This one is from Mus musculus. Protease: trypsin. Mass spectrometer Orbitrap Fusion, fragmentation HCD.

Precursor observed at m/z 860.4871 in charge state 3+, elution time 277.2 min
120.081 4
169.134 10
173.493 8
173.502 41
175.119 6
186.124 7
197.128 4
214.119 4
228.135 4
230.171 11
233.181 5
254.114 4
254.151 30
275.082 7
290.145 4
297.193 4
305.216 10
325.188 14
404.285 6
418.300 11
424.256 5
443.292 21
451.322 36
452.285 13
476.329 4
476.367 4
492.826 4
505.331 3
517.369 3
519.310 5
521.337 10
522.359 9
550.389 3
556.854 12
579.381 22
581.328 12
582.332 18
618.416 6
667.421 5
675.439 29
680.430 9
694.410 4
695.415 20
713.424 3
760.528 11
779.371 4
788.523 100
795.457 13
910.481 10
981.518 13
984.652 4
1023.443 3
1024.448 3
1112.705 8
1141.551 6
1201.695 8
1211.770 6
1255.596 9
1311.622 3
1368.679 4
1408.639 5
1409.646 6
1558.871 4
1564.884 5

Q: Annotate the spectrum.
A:
169.13,internal-PV-28
197.13,internal-PV
228.14,internal-IN
254.15,internal-PVG
275.08,internal-NC(cam)
305.22,intact tag
325.19,internal-PVGA
418.30,b1
424.26,internal-PVGAV
451.32,y1
505.33,b2
522.36,y2
579.38,y3
618.42,b3
675.44,b4
680.43,y4
760.53,a5
788.52,b5
795.46,y5
910.48,y6
981.52,y7
984.65,b7
1112.71,b9
1141.55,y8
1211.77,b10
1255.60,y9
1368.68,y10

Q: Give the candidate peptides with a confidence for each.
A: (tmtpro)-ISLGLPVGAVINC(cam)ADN(deam)TGAK(tmtpro) (almost certain, 99%)

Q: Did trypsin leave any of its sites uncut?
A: No missed cleavages.

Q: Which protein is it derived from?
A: Large ribosomal subunit protein uL14 (Rpl23, P62830), residues 16 to 35.